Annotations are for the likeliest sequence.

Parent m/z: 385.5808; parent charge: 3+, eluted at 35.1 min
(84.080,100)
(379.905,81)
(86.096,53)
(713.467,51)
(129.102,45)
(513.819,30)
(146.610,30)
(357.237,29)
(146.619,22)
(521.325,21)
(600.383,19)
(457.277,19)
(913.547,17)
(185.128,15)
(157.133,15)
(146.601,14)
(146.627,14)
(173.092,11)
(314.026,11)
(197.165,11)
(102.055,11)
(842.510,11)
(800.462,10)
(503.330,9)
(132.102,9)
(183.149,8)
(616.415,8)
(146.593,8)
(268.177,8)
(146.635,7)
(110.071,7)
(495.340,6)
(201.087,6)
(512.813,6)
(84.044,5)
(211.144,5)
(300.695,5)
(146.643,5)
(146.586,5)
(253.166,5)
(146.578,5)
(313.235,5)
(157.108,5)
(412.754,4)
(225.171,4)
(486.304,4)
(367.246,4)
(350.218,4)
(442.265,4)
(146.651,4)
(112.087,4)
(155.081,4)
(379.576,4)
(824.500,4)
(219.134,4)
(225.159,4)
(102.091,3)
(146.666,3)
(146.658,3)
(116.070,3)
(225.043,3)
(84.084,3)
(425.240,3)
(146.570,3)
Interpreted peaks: 132.102 -> y1 +L | 219.134 -> y2 +S | 503.330 -> y4 +RK | 616.415 -> y5 +L | 713.467 -> y6 +P | 357.237 -> y6 2+ | 842.510 -> y7 +E | 913.547 -> y8 +A | 457.277 -> y8 2+ | 513.819 -> y9 2+ +L | 442.265 -> b4 | 486.304 -> y4-NH3 | 824.500 -> y7-H2O | 412.754 -> y7-H2O 2+ | 225.159 -> b2-NH3 | 425.240 -> b4-NH3 | 379.576 -> precursor-H2O 3+ | 379.905 -> precursor-NH3 3+ | 157.133 -> internal LA-CO | 173.092 -> internal AE-CO | 183.149 -> internal PL-CO | 185.128 -> internal LA | 201.087 -> internal AE | 211.144 -> internal PL | 367.246 -> internal PLR | 495.340 -> internal PLRK | 84.044 -> imm E-H2O | 84.080 -> imm K-NH3 | 86.096 -> imm L/I | 102.055 -> imm E | 112.087 -> imm R-NH3
Candidate: KLAEPLRKSL
Match confidence: 0.99
Other contenders: none found
Modifications: none
Monoisotopic mass: 1153.7183 Da
Bonds covered: 8 of 9
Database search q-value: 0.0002
From protein: Outer kinetochore KNL1 complex subunit KNL1 (KNL1, Q8NG31)
Taxon: Homo sapiens
Precursor neutral mass: 1153.721 Da
Stretches of unproven order: R7-K8

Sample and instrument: Taxon: Homo sapiens. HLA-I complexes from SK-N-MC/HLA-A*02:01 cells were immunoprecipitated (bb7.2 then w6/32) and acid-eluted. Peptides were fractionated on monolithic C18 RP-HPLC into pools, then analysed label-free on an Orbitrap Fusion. Conditions of this sample: run type: fraction series; strain: SK-N-MC expressing HLA-A*02:01; material: cells; health: Ewing sarcoma; treatment: interferon gamma; dose: 100 IU/mL; time: 24 h; extract: HLA class I peptides (bb7.2 immunoprecipitation); fraction: 6. Digestion: none; peptides measured without protease treatment. How were the spectra acquired? On Orbitrap Fusion, using HCD.